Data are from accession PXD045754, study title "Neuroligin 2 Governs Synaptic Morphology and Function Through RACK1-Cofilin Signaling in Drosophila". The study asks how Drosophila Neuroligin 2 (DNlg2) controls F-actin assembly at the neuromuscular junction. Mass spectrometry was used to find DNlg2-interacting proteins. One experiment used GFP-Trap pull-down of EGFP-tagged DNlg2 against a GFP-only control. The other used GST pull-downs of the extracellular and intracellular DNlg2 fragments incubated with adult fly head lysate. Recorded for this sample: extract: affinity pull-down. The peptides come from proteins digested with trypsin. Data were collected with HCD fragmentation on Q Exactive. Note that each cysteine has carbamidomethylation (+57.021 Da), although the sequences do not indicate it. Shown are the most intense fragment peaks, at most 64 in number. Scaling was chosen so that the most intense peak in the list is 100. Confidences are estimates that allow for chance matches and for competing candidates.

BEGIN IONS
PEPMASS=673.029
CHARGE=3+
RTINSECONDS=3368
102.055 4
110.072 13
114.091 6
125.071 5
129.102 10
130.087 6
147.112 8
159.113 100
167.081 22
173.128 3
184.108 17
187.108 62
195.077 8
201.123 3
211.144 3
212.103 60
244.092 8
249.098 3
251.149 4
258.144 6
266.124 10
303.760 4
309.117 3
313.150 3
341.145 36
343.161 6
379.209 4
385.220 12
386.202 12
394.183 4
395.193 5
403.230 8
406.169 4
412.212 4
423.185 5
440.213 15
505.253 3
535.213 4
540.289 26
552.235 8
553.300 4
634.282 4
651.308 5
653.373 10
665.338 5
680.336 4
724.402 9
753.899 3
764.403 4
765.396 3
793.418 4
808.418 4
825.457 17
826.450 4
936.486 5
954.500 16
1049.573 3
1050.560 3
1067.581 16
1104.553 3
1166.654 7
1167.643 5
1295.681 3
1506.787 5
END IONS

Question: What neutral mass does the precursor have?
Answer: 2016.065 Da = 3 × (m/z − 1.00728).

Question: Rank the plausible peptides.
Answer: SVLPNPNEVLETALHQQK
Chance of being right: 99%

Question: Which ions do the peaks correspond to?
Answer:
mz,ion
147.11,y1
403.23,y3
540.29,y4
653.37,y5
724.40,y6
825.46,y7
954.50,y8
1067.58,y9
1166.65,y10
1506.79,y13
753.90,y13^2+
187.11,b2
129.10,y1-18
130.09,y1-17
258.14,y2-17
385.22,y3-18
386.20,y3-17
936.49,y8-18
1049.57,y9-18
1050.56,y9-17
159.11,a2
184.11,internal-PN-28
211.14,internal-LP
212.10,internal-PN
244.09,internal-NE
251.15,internal-LH
266.12,internal-HQ
341.15,internal-PNE
343.16,internal-NEV
379.21,internal-LHQ
394.18,internal-HQQ
440.21,internal-PNEV
553.30,internal-PNEVL
651.31,internal-PNPNEV
102.06,imm E
110.07,imm H